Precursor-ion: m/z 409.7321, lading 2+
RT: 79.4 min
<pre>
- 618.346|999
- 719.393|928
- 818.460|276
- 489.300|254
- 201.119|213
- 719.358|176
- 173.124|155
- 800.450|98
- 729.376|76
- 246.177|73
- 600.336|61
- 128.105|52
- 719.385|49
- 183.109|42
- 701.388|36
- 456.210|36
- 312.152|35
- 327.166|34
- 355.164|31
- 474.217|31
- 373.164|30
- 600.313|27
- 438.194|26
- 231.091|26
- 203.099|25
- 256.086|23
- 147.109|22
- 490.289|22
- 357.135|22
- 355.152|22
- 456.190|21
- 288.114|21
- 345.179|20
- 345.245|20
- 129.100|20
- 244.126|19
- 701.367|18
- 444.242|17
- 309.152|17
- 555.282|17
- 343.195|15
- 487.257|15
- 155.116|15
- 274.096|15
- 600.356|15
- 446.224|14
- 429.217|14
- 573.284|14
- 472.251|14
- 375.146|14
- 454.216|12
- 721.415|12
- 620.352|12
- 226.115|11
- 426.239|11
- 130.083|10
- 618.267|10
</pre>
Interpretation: VTEGSVVK (near certain)
PTMs: none; Chemical formula: C35H63N9O13; Share of listed intensity explained: 77%; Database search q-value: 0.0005
Peak identities:
<pre>
- 618.346|999 (y6)
- 719.393|928 (y7)
- 818.460|276 (precursor)
- 489.300|254 (y5)
- 201.119|213 (b2)
- 719.358|176 (?)
- 173.124|155 (a2)
- 800.450|98 (?)
- 729.376|76 (?)
- 246.177|73 (y2)
- 600.336|61 (y6-H2O)
- 128.105|52 (?)
- 719.385|49 (?)
- 183.109|42 (b2-H2O)
- 701.388|36 (y7-H2O)
- 456.210|36 (b5-H2O)
- 312.152|35 (b3-H2O)
- 327.166|34 (?)
- 355.164|31 (?)
- 474.217|31 (b5)
- 373.164|30 (?)
- 600.313|27 (?)
- 438.194|26 (?)
- 231.091|26 (?)
- 203.099|25 (?)
- 256.086|23 (?)
- 147.109|22 (y1)
- 490.289|22 (?)
- 357.135|22 (?)
- 355.152|22 (?)
- 456.190|21 (?)
- 288.114|21 (?)
- 345.179|20 (?)
- 345.245|20 (y3)
- 129.100|20 (y1-H2O)
- 244.126|19 (int GSV)
- 701.367|18 (?)
- 444.242|17 (?)
- 309.152|17 (?)
- 555.282|17 (b6-H2O)
- 343.195|15 (int GSVV)
- 487.257|15 (?)
- 155.116|15 (?)
- 274.096|15 (?)
- 600.356|15 (?)
- 446.224|14 (a5)
- 429.217|14 (?)
- 573.284|14 (b6)
- 472.251|14 (?)
- 375.146|14 (int TEGS)
- 454.216|12 (?)
- 721.415|12 (?)
- 620.352|12 (?)
- 226.115|11 (int GSV-H2O)
- 426.239|11 (?)
- 130.083|10 (y1-NH3)
- 618.267|10 (?)
</pre>

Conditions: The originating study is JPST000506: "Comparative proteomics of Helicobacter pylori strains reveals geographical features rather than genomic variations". Conditions of this sample: organism: Helicobacter pylori. The protease used was trypsin.